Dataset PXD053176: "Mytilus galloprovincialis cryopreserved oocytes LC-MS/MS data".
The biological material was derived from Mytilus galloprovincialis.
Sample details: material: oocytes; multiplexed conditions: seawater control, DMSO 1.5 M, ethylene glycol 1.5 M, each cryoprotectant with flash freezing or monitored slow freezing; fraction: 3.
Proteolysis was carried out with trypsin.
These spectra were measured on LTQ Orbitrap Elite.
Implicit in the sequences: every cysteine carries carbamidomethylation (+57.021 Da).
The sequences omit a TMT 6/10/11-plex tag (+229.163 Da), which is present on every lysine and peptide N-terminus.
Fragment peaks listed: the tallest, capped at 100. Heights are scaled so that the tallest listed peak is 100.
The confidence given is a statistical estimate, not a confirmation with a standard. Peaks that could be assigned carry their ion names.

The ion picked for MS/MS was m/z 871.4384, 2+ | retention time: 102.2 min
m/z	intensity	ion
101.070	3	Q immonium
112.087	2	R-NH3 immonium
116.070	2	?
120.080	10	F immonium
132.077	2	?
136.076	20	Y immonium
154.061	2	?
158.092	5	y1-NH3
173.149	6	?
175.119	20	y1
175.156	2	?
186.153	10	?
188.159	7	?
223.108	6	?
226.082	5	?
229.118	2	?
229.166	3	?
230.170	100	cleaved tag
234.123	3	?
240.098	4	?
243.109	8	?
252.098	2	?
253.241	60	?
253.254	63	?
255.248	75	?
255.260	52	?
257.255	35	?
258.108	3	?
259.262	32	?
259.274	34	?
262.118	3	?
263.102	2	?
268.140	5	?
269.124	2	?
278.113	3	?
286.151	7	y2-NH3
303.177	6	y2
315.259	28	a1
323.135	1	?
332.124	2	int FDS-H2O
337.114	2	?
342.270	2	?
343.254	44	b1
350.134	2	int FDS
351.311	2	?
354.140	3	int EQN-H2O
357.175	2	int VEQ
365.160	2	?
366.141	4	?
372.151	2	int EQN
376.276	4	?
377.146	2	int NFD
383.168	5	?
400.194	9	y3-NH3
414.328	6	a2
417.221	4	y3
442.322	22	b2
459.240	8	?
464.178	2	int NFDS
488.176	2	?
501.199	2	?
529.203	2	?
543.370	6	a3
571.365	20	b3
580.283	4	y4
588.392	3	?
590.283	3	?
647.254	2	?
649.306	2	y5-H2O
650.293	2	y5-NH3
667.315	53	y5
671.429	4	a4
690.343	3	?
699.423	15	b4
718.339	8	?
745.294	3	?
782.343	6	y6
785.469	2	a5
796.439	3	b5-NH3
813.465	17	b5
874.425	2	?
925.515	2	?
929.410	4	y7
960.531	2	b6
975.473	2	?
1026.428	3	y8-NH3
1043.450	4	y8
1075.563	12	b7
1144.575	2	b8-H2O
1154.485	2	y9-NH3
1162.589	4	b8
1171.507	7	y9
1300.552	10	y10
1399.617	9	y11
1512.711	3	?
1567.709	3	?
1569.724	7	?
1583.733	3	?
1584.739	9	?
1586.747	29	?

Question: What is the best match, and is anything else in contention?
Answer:
1. LVEQNFDSYNQR | confident, 99%
Apparently also in the isolation window: GGDMQVGTYVEK [z=2] - y1 376.28, b3 459.24, b4 590.28, b5 718.34, b7 874.43, y6 925.52, b8 975.47